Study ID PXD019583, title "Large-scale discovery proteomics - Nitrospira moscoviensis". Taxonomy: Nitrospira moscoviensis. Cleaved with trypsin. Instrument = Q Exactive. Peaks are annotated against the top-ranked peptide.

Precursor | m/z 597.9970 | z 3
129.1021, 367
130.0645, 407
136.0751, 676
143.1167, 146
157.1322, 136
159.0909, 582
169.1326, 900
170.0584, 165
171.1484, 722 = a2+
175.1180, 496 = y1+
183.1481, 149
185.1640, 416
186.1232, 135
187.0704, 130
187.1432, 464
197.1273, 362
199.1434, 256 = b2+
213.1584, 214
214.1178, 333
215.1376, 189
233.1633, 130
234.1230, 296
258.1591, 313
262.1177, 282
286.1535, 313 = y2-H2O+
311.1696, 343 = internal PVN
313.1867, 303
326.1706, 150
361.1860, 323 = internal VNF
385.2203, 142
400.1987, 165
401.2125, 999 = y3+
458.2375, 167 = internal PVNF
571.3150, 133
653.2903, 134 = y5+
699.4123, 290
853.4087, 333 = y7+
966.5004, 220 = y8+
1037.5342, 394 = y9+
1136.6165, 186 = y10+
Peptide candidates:
- VVPVNFVALSLHDPER - high
Modifications: none; Monoisotopic mass: 1790.9679 Da; Share of listed intensity explained: 38%; Bond coverage: 8 of 15; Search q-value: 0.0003; Protein match: HyfR-type DNA-binding transcriptional activator (Modular protein) (NITMOv2_0435, A0A0K2G7B6); Taxon: Nitrospira moscoviensis; Measured neutral mass: 1790.969 Da